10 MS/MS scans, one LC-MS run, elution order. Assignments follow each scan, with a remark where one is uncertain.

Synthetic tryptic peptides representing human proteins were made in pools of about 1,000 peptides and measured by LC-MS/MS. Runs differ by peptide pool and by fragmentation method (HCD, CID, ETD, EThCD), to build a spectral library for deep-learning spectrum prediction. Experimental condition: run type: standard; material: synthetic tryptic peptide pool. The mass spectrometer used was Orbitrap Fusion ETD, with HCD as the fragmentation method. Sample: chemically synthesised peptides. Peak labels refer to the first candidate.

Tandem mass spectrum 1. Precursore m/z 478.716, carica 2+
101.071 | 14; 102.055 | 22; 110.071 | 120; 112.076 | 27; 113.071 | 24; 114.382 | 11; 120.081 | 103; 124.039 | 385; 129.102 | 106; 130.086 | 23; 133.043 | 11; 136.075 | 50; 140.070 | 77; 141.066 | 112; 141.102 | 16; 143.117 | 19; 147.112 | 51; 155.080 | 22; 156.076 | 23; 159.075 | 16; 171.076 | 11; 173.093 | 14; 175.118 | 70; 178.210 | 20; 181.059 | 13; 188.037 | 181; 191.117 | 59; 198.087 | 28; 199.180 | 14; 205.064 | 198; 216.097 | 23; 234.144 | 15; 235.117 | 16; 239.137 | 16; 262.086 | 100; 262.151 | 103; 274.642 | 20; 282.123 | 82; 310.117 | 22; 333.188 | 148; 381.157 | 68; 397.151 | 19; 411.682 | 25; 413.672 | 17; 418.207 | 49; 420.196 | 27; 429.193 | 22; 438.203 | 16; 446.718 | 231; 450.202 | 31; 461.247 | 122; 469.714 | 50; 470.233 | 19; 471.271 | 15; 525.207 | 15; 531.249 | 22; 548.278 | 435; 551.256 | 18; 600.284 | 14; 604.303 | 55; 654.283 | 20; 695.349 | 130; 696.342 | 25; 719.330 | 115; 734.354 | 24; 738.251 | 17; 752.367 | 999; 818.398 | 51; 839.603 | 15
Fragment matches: y1 (175.118); y2 (262.151); y3 (333.188); y4 (461.247); y5 (548.278); y5 2+ (274.642); y6 (695.349); y7 (752.367); y8 2+ (450.202); b2 (205.064); b3 (262.086); y5-NH3 (531.249); y7-H2O (734.354); y8-CH4SO 2+ (418.207); b2-CH4SO (141.066); b3-CH4SO (198.087); precursor-CH4SO 2+ (446.718); precursor-H2O 2+ (469.714); internal-AS (159.075); internal-SQ (216.097); Imm-Q (101.071); Imm-F (120.081); y6 M+1 (696.342)
Rank 1: GM(+15.99)GFSQASR, probability 0.99
Calculated mass: 955.4182 Da
Cleavages seen: 8 of 8
Termini: one end was not made by the enzyme

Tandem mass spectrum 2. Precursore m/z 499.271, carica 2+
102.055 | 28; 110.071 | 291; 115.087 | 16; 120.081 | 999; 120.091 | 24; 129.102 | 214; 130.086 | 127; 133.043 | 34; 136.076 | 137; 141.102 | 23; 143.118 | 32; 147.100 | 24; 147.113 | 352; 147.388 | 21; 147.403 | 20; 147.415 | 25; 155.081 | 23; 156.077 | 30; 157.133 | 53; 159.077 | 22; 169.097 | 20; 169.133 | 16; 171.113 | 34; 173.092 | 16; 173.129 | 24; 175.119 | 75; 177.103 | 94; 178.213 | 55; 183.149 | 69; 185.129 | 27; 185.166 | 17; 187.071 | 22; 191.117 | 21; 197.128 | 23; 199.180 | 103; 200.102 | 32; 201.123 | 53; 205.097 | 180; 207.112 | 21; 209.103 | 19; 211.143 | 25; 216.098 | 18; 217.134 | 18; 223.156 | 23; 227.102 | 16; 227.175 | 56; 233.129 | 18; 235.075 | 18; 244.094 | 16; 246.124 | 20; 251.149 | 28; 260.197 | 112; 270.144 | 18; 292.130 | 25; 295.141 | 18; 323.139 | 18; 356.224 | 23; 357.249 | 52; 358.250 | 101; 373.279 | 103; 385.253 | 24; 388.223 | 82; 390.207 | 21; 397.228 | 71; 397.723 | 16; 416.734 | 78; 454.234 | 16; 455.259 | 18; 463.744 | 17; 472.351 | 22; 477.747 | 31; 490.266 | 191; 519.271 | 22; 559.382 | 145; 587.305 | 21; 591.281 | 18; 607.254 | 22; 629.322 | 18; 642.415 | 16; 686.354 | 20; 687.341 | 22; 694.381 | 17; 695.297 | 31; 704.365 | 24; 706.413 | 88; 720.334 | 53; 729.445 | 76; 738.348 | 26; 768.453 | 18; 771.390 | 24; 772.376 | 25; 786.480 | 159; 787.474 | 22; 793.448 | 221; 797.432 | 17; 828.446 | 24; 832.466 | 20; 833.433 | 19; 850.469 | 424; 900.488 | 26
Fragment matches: y1 (147.113); y2 (260.197); y3 (373.279); y4 (472.351); y5 (559.382); y6 (706.413); y7 (793.448); y7 2+ (397.228); y8 (850.469); b2 (205.097); b3 (292.130); b7 (738.348); y1-H2O (129.102); y1-NH3 (130.086); y6-CH4SO (642.415); y7-CH4SO (729.445); y7-H2O 2+ (388.223); y8-CH4SO (786.480); y8-H2O (832.466); y8-H2O 2+ (416.734); b6-H2O (607.254); b7-H2O (720.334); a2 (177.103); precursor-H2O 2+ (490.266); internal-LI-CO (199.180); internal-LI (227.175); internal-SM(+15.99) (235.075); Imm-F (120.081); y7 2+ M+1 (397.723); y8-CH4SO M+1 (787.474)
Rank 1: FGSM(+15.99)SVLIK, probability 0.99
Calculated mass: 996.5314 Da
Cleavages seen: 8 of 8
Termini: one end was not made by the enzyme

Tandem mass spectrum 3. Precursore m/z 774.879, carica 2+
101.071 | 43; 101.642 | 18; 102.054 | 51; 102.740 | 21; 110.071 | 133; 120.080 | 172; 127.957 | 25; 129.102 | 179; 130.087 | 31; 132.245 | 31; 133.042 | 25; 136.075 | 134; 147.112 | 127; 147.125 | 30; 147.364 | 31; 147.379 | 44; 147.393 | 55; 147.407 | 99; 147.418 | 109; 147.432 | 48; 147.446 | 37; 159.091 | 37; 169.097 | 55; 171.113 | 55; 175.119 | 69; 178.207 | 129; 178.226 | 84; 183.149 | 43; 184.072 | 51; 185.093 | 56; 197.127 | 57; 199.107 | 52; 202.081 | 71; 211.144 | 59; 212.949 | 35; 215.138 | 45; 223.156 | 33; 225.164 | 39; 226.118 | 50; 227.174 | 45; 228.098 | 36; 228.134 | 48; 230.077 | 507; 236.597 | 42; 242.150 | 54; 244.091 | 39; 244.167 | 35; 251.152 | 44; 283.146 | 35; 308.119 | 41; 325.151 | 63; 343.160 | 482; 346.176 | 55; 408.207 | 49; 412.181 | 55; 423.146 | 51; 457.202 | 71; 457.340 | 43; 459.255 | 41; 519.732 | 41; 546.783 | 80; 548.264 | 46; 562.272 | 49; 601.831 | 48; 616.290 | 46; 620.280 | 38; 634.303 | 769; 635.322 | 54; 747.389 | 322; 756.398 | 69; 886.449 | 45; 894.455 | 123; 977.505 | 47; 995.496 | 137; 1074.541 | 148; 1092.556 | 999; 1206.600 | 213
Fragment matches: y1 (147.112); y4 (408.207); y6 (634.303); y7 (747.389); y8 (894.455); y9 (995.496); y10 (1092.556); y10 2+ (546.783); y11 (1206.600); b2 (230.077); b3 (343.160); b4 (457.202); y1-H2O (129.102); y1-NH3 (130.087); y6-H2O (616.290); y10-H2O (1074.541); b3-H2O (325.151); a2 (202.081); internal-PT-CO (171.113); internal-LP-CO (183.149); internal-PT (199.107); internal-LP (211.144); internal-LN (228.134); internal-PTF (346.176); internal-PTFL (459.255); Imm-E (102.054); Imm-F (120.080)
Rank 1: NDLNPTFLPESSSK, probability 0.99
Calculated mass: 1547.7468 Da
Cleavages seen: 9 of 13
Termini: one end was not made by the enzyme

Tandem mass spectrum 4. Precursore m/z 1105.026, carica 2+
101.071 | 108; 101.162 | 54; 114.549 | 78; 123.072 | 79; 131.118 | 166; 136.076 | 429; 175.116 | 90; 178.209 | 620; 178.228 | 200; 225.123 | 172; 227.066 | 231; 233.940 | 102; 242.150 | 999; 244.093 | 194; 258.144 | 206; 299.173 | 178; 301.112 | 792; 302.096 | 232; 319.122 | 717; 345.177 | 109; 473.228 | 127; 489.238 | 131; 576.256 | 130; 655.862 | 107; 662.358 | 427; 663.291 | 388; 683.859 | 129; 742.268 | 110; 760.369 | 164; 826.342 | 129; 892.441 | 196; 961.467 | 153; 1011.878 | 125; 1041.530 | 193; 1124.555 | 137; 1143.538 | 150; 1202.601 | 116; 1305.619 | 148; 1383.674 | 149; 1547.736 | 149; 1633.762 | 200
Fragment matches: y3 (319.122); y5 (489.238); y6 (576.256); y7 (663.291); y8 (826.342); b2 (242.150); b6 (662.358); b13 (1383.674); b15 (1633.762); y3-H2O (301.112); y3-NH3 (302.096); b2-NH3 (225.123); b12-H2O (1202.601); internal-QD (244.093); internal-SGL (258.144); internal-GLQ (299.173); internal-SSGL (345.177); Imm-Q (101.071); Imm-Y (136.076)
Rank 1: LQPVHSPSSSLSYYSSGLQDG, probability 0.90
Calculated mass: 2208.0335 Da
Cleavages seen: 7 of 20
Termini: one end was not made by the enzyme

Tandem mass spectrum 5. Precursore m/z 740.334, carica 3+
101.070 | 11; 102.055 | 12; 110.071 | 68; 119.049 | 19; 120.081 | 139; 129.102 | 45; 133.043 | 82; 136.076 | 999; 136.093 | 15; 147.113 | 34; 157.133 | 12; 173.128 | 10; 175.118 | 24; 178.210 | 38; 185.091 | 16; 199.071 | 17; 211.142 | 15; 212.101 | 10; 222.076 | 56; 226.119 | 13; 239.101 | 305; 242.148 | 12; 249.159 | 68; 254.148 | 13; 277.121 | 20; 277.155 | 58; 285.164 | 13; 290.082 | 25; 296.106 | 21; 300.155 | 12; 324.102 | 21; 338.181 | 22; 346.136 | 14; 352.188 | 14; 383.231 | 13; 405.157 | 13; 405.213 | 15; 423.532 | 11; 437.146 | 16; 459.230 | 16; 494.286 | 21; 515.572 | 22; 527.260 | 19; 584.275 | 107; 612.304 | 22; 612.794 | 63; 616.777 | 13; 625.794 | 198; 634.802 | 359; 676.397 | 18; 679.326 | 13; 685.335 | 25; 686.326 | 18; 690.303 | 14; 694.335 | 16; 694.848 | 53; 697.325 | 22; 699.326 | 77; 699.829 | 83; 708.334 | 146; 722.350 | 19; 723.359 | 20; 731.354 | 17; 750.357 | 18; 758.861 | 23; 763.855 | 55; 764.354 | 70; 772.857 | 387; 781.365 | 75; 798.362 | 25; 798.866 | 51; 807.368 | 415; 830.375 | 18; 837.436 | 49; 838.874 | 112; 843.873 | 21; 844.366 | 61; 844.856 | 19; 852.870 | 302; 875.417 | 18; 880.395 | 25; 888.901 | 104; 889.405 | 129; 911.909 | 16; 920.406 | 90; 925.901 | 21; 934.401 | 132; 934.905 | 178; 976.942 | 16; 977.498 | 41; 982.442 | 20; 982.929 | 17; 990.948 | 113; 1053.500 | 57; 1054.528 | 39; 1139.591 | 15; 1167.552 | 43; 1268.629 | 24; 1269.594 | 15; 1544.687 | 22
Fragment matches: y2 (239.101); y3 (352.188); b3 (338.181); b4 (494.286); b7 (837.436); b9 (1053.500); b9 2+ (527.260); b10 (1167.552); b10 2+ (584.275); b11 (1268.629); b11 2+ (634.802); b12 2+ (708.334); b13 (1544.687); b13 2+ (772.857); b14 2+ (852.870); b15 2+ (934.401); b16 2+ (990.948); b11-H2O 2+ (625.794); b12-H2O 2+ (699.326); b12-NH3 2+ (699.829); b13-H2O 2+ (763.855); b13-NH3 2+ (764.354); b14-H2O 2+ (843.873); b14-NH3 2+ (844.366); b15-NH3 2+ (925.901); b16-NH3 2+ (982.442); internal-YL-CO (249.159); internal-FE (277.121); internal-YL (277.155); internal-EC(+57.02) (290.082); internal-C(+57.02)Y-CO (296.106); internal-C(+57.02)Y (324.102); internal-FEC(+57.02) (437.146); Imm-Q (101.070); Imm-E (102.055); Imm-H (110.071); Imm-F (120.081); Imm-C(cam) (133.043); Imm-Y (136.076); b14-NH3 2+ M+1 (844.856); b15 2+ M+1 (934.905); b16-NH3 2+ M+1 (982.929)
Rank 1: THVRTQNSENTFEC(+57.02)YLYG, probability 0.98
Calculated mass: 2217.9749 Da
Cleavages seen: 11 of 17
Termini: one end was not made by the enzyme

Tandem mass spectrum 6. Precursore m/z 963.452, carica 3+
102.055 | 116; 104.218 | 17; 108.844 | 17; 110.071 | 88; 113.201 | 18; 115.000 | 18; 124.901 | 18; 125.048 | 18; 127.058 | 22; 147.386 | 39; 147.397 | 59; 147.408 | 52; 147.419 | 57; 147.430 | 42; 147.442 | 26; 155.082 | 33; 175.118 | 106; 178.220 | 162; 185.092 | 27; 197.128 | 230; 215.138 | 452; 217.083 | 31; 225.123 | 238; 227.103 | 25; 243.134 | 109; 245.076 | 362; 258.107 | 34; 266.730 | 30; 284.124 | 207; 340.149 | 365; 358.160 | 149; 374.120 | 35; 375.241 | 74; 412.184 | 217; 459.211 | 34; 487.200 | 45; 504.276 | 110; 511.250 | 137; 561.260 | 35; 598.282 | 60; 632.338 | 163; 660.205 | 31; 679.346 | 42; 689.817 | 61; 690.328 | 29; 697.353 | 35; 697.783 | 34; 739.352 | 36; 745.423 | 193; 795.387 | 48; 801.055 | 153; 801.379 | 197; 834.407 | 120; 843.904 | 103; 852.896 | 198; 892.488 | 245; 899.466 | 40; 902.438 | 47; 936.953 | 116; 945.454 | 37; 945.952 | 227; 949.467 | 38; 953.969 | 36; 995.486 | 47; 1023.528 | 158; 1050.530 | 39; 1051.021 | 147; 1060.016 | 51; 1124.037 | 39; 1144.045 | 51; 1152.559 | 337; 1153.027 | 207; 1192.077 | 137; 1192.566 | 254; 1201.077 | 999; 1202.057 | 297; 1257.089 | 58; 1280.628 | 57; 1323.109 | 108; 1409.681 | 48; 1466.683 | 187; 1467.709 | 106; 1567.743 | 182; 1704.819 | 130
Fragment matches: y1 (175.118); y4 (504.276); y5 (632.338); y6 (745.423); y7 (892.488); y8 (1023.528); y9 (1152.559); y10 (1280.628); y11 (1409.681); y12 (1466.683); y13 (1567.743); y14 (1704.819); y14 2+ (852.896); y15 2+ (902.438); y16 2+ (945.952); y17 2+ (995.486); y19 2+ (1124.037); y21 2+ (1201.077); y23 2+ (1323.109); b2 (243.134); b3 (358.160); b4 (487.200); y14-H2O 2+ (843.904); y16-H2O 2+ (936.953); y20-NH3 2+ (1144.045); y21-H2O 2+ (1192.077); b2-H2O (225.123); b3-H2O (340.149); a1 (102.055); a2 (215.138); a4 (459.211); internal-PG (155.082); internal-DE-CO (217.083); internal-EP (227.103); internal-DE (245.076); internal-EQ (258.107); internal-EPG (284.124); internal-PGEQ (412.184); internal-PGEQV (511.250); internal-PGEQVS (598.282); Imm-H (110.071); y21-H2O 2+ M+1 (1192.566); y12 M+1 (1467.709)
Rank 1: ELDEPGEQVSVHTGEQEMFLQETVR selected as M+1, probability 0.99
Calculated mass: 2886.3342 Da
Cleavages seen: 19 of 24

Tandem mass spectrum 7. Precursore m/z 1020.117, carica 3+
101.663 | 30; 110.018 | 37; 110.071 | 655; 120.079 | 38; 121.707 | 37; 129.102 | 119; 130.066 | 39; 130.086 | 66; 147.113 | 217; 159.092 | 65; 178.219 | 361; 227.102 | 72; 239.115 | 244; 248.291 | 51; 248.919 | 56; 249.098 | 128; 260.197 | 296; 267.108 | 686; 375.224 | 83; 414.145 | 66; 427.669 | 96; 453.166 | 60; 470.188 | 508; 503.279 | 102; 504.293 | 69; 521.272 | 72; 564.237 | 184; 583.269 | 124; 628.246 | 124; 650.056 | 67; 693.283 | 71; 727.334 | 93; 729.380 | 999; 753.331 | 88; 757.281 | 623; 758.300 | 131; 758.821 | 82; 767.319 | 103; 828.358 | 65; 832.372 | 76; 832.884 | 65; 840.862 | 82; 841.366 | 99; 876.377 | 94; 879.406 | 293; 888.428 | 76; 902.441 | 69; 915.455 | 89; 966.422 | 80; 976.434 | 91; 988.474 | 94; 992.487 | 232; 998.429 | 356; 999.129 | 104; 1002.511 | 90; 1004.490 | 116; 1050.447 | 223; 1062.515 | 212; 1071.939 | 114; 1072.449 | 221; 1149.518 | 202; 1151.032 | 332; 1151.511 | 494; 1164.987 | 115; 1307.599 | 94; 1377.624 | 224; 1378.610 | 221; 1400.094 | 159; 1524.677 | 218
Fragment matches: y1 (147.113); y2 (260.197); y3 (375.224); y4 (503.279); y6 (729.380); y7 (915.455); y8 (1062.515); y11 (1377.624); y12 (1524.677); y19 2+ (1151.032); b2 (267.108); b3 (414.145); b5 (628.246); b6 (757.281); b7 2+ (427.669); b9 (1050.447); b10 (1149.518); b13 2+ (767.319); b14 2+ (840.862); b15 2+ (876.377); b17 2+ (998.429); b18 2+ (1071.939); b19 2+ (1164.987); y1-H2O (129.102); y1-NH3 (130.086); b2-H2O (249.098); b5-CH4SO (564.237); b6-CH4SO (693.283); a2 (239.115); internal-EP (227.102); internal-PEQD (470.188); internal-PEQDI (583.269); Imm-H (110.071); Imm-F (120.079); Imm-W (159.092); b14 2+ M+1 (841.366); b18 2+ M+1 (1072.449); y11 M+1 (1378.610)
Rank 1: HEM(+15.99)VDEPPVVC(+57.02)SHFAEDFWPEQDIK selected as M+1, probability 0.90
Calculated mass: 3056.3321 Da
Cleavages seen: 17 of 24

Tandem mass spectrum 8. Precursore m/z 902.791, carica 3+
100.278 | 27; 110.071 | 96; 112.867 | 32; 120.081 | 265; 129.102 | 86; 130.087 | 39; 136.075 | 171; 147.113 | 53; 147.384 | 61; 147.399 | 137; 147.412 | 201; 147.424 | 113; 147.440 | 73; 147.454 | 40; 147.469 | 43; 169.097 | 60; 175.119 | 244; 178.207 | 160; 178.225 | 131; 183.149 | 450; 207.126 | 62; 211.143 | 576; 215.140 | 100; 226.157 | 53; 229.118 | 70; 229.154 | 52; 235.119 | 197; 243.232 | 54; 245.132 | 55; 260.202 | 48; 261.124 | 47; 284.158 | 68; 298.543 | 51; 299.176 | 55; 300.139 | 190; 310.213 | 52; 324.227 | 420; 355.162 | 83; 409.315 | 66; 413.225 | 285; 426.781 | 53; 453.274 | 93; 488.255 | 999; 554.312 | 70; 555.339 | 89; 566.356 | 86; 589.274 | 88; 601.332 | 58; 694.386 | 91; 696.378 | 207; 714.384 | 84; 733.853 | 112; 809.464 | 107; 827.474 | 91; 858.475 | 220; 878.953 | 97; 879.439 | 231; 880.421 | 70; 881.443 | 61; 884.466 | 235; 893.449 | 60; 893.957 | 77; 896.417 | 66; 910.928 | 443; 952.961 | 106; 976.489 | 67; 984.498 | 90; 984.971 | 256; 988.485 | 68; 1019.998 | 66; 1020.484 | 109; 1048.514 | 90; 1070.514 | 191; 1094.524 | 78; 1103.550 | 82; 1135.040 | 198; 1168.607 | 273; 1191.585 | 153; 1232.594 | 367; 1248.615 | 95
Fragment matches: y1 (175.119); y9 (1048.514); y11 (1232.594); y13 2+ (733.853); y17 2+ (910.928); y18 2+ (984.498); y19 2+ (1019.998); y20 2+ (1070.514); y21 2+ (1135.040); y22 2+ (1191.585); b2 (211.143); b3 (324.227); b5 (566.356); y11-CH4SO (1168.607); a2 (183.149); internal-PAGE (355.162); internal-PILE (453.274); internal-PILET (554.312); internal-PAGEPH (589.274); Imm-H (110.071); Imm-F (120.081); y19 2+ M+1 (1020.484)
Rank 1: LPILETAFPAGEPHPSPLDSIM(+15.99)SNR selected as M+1, probability 0.55

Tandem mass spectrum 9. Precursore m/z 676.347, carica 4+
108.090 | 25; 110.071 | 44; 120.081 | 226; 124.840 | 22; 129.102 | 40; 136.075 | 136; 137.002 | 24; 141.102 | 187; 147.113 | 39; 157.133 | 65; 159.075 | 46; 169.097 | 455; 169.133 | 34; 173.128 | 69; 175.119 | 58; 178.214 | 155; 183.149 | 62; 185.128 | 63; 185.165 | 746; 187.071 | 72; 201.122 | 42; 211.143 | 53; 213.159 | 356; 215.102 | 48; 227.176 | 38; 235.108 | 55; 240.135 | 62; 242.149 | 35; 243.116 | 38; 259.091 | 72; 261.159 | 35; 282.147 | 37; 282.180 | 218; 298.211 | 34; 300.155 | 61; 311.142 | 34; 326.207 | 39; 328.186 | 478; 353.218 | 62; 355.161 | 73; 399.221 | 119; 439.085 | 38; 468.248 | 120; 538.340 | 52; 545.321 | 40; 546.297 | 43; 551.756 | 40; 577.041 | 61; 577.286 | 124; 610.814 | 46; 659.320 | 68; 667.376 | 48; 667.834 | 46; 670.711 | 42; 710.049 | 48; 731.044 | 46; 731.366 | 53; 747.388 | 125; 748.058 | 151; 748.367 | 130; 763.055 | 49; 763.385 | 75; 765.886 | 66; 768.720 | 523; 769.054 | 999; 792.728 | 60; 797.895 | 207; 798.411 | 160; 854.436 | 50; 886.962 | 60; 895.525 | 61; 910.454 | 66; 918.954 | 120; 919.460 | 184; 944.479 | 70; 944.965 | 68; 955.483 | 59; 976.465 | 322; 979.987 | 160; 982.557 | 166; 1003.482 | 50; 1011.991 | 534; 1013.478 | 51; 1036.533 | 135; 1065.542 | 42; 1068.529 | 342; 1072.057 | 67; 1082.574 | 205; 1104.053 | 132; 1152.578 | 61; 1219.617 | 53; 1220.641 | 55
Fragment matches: y1 (175.119); y4 (538.340); y5 (667.376); y9 (1082.574); y10 (1219.617); y12 2+ (748.367); y13 2+ (797.895); y14 2+ (854.436); y15 2+ (918.954); y16 2+ (976.465); y17 2+ (1011.991); y18 2+ (1068.529); y19 2+ (1104.053); y20 2+ (1152.578); y20 3+ (768.720); b2 (215.102); b4 (399.221); y4-NH3 2+ (261.159); y9-NH3 (1065.542); y13-CH4SO 2+ (765.886); y15-CH4SO 2+ (886.962); y15-NH3 2+ (910.454); y16-CH4SO 2+ (944.479); y17-CH4SO 2+ (979.987); y17-NH3 2+ (1003.482); y18-CH4SO 2+ (1036.533); y19-CH4SO 2+ (1072.057); internal-AIP (282.180); internal-DAI (300.155); internal-AIPA (353.218); internal-PALAD (468.248); Imm-H (110.071); y20 3+ M+1 (769.054); y15 2+ M+1 (919.460); y16-CH4SO 2+ M+1 (944.965)
Rank 1: VDAIPALADELVM(+15.99)EHGNLMEHLLR, probability 0.98
Calculated mass: 2701.3568 Da
Cleavages seen: 15 of 23
Termini: one end was not made by the enzyme

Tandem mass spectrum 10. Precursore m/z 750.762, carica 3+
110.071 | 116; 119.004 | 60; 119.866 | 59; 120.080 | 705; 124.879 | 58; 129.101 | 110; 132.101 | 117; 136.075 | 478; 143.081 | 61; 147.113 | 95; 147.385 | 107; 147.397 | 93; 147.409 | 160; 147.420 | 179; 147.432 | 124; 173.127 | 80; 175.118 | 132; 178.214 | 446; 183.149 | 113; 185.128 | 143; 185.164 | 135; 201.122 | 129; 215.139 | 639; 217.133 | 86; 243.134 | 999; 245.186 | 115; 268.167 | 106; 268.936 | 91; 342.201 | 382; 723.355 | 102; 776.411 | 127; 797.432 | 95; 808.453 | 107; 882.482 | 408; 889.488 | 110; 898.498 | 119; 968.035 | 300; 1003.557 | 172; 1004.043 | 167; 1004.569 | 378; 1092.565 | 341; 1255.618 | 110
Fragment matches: y1 (132.101); y2 (245.186); y7 (808.453); y14 2+ (797.432); y16 2+ (898.498); y18 2+ (1004.569); b2 (243.134); b3 (342.201); b17 2+ (968.035); b18 2+ (1003.557); y16-H2O 2+ (889.488); a2 (215.139); internal-AL (185.128); Imm-H (110.071); b18 2+ M+1 (1004.043)
Rank 1: IEVLTTTDSQKLLHQLNALL, probability 0.90
Calculated mass: 2249.2631 Da
Cleavages seen: 8 of 19
Termini: one end was not made by the enzyme